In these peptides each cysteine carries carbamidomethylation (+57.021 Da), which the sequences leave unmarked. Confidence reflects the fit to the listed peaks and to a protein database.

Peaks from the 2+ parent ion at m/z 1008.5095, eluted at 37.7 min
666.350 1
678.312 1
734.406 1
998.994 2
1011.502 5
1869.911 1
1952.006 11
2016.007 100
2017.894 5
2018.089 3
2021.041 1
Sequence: STM[Oxidation]KDVFVKDDIDM[Oxidation]LVK
Probability correct: 60%
Fragment annotation: 678.312 -> b6, 734.406 -> y6, 1869.911 -> b16, 2016.007 -> precursor

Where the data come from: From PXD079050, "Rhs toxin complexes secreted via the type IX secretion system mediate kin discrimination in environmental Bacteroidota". Taxon: Chryseobacterium nematophagum. Sample details: material: culture supernatant (secreted proteins); time: overnight culture; extract: TCA precipitation. Protease for the digest: trypsin. The peptides were measured on timsTOF HT.